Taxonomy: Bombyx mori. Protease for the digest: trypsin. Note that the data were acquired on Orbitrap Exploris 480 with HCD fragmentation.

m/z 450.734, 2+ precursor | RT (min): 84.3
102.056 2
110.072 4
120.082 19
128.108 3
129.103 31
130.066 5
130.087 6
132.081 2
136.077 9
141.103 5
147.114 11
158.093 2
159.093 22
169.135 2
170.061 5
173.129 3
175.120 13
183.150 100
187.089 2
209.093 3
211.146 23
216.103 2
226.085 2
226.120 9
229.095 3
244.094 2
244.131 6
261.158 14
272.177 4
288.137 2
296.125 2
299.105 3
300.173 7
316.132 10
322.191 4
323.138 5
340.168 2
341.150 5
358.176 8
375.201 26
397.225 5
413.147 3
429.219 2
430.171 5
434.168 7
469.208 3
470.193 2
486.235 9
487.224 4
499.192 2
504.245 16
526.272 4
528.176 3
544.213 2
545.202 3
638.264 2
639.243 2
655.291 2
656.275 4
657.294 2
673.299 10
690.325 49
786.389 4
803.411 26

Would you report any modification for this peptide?
Modifications to report: none.

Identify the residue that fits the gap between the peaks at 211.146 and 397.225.
A residue mass of 186.079, that of tryptophan (W), matches the observed gap of 186.079.

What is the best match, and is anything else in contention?
PLWENNK (99%)

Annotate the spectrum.
  102.056 Imm-E
  129.103 y(1)-18
  130.087 y(1)-17
  147.114 y(1)
  159.093 Imm-W
  183.150 a(2)
  211.146 b(2)
  226.085 int EN-18
  229.095 int NN
  244.094 int EN
  244.131 y(2)-17
  261.158 y(2)
  272.177 int LW-28
  288.137 int WE-28
  300.173 int LW
  316.132 int WE
  358.176 y(3)-17
  375.201 y(3)
  397.225 b(3)
  429.219 int LWE
  486.235 y(4)-18
  504.245 y(4)
  526.272 b(4)
  673.299 y(5)-17
  690.325 y(5)
  786.389 y(6)-17
  803.411 y(6)

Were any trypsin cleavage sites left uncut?
None were missed.

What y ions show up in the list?
y1, y2, y3, y4, y5 and y6.

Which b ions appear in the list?
b2, b3 and b4.